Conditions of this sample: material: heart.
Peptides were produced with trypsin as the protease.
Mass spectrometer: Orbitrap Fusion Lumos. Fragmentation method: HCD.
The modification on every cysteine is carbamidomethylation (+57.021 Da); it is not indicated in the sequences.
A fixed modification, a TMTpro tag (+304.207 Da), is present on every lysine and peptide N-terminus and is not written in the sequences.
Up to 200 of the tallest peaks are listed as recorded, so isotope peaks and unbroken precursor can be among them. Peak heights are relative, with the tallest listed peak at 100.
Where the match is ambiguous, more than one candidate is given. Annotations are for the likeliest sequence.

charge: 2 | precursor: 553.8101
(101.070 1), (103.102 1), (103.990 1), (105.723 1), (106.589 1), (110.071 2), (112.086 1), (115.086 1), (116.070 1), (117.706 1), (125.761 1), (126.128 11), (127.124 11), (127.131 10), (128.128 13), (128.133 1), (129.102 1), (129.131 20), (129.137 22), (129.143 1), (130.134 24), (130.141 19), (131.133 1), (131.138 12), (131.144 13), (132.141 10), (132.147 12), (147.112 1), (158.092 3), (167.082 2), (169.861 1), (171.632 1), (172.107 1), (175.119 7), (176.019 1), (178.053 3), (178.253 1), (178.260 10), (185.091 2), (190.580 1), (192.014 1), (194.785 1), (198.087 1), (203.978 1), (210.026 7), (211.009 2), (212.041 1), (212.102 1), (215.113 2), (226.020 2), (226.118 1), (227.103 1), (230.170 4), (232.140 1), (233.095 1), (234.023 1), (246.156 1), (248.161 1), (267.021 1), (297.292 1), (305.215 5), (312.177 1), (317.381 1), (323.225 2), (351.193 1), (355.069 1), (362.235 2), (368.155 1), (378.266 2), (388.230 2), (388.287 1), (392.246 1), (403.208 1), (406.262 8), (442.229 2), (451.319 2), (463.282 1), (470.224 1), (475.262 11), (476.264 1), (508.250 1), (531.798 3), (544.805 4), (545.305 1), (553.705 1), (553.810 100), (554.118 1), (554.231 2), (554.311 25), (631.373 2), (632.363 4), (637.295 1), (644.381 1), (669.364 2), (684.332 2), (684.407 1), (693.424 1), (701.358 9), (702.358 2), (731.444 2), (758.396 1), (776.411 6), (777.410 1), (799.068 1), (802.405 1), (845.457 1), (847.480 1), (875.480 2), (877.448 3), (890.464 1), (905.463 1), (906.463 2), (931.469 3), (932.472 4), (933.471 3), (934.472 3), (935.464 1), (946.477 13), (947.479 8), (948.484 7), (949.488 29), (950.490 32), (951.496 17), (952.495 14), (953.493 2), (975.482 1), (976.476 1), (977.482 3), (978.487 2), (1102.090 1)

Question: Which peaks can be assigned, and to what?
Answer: 112.086 is R-NH3 immonium; 126.128 is reporter; 127.124 is reporter; 127.131 is reporter; 128.128 is reporter; 128.133 is reporter; 129.131 is reporter; 129.137 is reporter; 129.143 is reporter; 130.134 is reporter; 130.141 is reporter; 131.133 is reporter; 131.138 is reporter; 131.144 is reporter; 132.141 is reporter; 132.147 is reporter; 158.092 is y1-NH3; 175.119 is y1; 215.113 is y2-NH3; 232.140 is y2; 305.215 is cleaved tag; 378.266 is a1; 388.230 is y4; 406.262 is b1; 470.224 is internal PESGV; 475.262 is y5; 476.264 is y5 13C; 544.805 is p-H2O^2; 545.305 is p-H2O^2 13C; 553.810 is p^2; 554.311 is p^2 13C; 632.363 is b3; 684.332 is y7-NH3; 701.358 is y7; 702.358 is y7 13C; 758.396 is b5-H2O; 776.411 is b5; 777.410 is b5 13C; 847.480 is a6; 875.480 is b6

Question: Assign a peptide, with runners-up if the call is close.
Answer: TPESGVGR [high]